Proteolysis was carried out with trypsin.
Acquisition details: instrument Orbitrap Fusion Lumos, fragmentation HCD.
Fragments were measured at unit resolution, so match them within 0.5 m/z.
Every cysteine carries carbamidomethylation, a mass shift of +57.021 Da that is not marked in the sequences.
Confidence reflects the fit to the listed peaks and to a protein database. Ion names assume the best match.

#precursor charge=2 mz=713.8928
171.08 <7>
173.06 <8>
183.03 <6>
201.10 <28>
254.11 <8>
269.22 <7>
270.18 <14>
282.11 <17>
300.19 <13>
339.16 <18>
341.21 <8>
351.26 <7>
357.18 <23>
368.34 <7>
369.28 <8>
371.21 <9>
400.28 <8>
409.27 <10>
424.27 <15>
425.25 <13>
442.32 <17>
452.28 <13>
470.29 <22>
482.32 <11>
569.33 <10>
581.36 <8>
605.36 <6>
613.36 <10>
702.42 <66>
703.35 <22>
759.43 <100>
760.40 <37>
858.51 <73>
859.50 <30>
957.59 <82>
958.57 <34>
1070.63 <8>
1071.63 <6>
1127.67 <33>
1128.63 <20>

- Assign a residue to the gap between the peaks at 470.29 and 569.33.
  The separation is 99.04, consistent with valine (V) at residue mass 99.07.

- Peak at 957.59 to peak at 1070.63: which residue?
  Spacing 113.04 -> leucine or isoleucine (L/I), residue mass 113.08.

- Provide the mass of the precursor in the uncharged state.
  1425.771 Da = 2 × (m/z − 1.00728).

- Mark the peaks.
  y3 (409.27), y5 (605.36), y6 (702.42), y7 (759.43), y8 (858.51), y9 (957.59), y10 (1070.63), y11 (1127.67), b2 (201.10), b3 (300.19), b4 (357.18), b5 (470.29), b6 (569.33), b2-H2O (183.03), b3-H2O (282.11), b4-H2O (339.16), b5-H2O (452.28), a2 (173.06), a5 (442.32), y6 isotope (703.35), y7 isotope (760.40), y8 isotope (859.50), y9 isotope (958.57), y10 isotope (1071.63), y11 isotope (1128.63)

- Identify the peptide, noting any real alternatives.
  EAVGIVVGPPVMMK
Est. probability: 0.99
Lower-ranked matches: none close

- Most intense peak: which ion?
  m/z 759.43 is labelled y7, which refers to the last 7 residues (GPPVMMK), charge 1+.

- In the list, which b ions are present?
  b2, b3, b4, b5 and b6.

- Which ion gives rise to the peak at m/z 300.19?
  The peak at m/z 300.19 belongs to b3, i.e. the first 3 residues (EAV), charge 1+.